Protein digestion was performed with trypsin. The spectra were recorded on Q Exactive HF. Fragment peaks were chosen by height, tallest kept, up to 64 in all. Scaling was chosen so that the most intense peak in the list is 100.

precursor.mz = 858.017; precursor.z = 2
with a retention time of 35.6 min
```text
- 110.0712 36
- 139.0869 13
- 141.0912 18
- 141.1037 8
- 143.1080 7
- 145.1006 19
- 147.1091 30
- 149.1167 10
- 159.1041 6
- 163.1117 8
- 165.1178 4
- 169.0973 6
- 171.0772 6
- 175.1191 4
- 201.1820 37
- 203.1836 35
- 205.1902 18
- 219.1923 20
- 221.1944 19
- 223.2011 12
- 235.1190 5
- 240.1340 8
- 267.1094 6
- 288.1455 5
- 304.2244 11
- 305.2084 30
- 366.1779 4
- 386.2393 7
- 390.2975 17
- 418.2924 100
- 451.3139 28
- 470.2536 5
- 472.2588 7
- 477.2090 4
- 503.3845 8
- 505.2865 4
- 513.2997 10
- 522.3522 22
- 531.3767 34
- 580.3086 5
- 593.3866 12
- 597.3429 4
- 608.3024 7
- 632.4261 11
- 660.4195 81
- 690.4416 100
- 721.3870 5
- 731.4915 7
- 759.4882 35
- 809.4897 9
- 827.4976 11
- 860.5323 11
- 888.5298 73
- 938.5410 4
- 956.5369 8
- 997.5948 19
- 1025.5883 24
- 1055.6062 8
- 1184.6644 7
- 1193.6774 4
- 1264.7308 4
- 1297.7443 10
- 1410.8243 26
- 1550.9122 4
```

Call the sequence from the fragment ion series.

A neutral mass of 1714.019 Da follows from the precursor at m/z 858.017 with charge 2+.

y ions read from the C-terminal end; the starting point is water plus a proton (19.018):
y1 451.3139: +432.2961 = K(+304.21)
y2 522.3522: +71.0383 = A
y3 593.3866: +71.0344 = A
y4 690.4416: +97.0550 = P
y5 827.4976: +137.0560 = H
y6 956.5369: +129.0393 = E
y7 1055.6062: +99.0693 = V
y8 1184.6644: +129.0582 = E
y9 1297.7443: +113.0799 = L/I
From the last y ion up to MH+: 417.28 = L/I with the terminal +304.21

b fragments, read from the N-terminus, starting with one proton (1.007):
b1 418.2924: +417.2851 = L/I with the terminal +304.21
b2 531.3767: +113.0843 = L/I
b3 660.4195: +129.0428 = E
b4 759.4882: +99.0687 = V
b5 888.5298: +129.0416 = E
b6 1025.5883: +137.0585 = H
b8 1193.6774: +168.0891 = a gap that fits A + P (order open)
b9 1264.7308: +71.0534 = A
What is left from the last b ion to MH+ less water: 432.29 = K(+304.21)

The peptide matched here is [+304.2054]-LLEVEHPAAK[+304.2054]; its mass is calculated as 1714.024 Da. These steps cannot tell L from I.

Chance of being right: 0.99
Marked peaks:
immonium H 110.07
PA internal 169.10
HP internal 235.12
PAA internal 240.13
EH internal 267.11
tag ion 305.21
VEH internal 366.18
a1 390.30
b1 418.29
y1 451.31
y6-NH3^2+ 470.25
a2 503.38
b6^2+ 513.30
y2 522.35
b2 531.38
y3 593.39
b8^2+ 597.34
a3 632.43
b3 660.42
y4 690.44
a4 731.49
b4 759.49
y5 827.50
a5 860.53
b5 888.53
y6-H2O 938.54
y6 956.54
a6 997.59
b6 1025.59
y7 1055.61
y8 1184.66
b8 1193.68
b9 1264.73
y9 1297.74